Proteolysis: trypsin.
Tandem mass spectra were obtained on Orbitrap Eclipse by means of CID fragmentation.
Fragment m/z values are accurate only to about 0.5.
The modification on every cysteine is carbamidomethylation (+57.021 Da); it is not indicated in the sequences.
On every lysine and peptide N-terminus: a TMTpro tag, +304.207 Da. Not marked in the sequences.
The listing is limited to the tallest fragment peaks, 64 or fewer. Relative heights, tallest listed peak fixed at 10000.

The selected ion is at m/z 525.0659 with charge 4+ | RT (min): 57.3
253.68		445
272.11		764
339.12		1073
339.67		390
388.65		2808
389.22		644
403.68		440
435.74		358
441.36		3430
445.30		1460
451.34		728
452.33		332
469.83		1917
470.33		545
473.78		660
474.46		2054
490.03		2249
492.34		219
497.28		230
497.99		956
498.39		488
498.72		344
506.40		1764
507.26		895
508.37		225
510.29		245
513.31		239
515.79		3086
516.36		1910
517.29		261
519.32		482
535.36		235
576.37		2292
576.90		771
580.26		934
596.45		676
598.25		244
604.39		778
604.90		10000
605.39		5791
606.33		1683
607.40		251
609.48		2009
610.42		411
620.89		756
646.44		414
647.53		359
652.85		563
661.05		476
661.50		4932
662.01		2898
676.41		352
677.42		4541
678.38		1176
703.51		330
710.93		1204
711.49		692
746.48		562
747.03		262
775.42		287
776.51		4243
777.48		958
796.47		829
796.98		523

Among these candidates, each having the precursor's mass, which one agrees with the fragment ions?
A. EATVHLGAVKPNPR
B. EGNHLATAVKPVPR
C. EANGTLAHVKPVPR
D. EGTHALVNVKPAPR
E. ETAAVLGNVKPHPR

Option E: ETAAVLGNVKPHPR. b and y ions matched in the spectrum: 8 for A, 9 for B, 12 for C, 3 for D and 20 for E.

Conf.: 99%
Assigned peaks: y2 (272.11) | y9+++ (441.36) | y5++ (469.83) | y4 (506.40) | b2 (535.36) | y7++ (576.37) | b9++ (580.26) | y8++ (604.90) | b12+++ (609.48) | y9++ (661.50) | b4 (677.42) | b4 isotope (678.38) | y10++ (710.93) | b5 (776.51) | b5 isotope (777.48) | b10++ (796.47)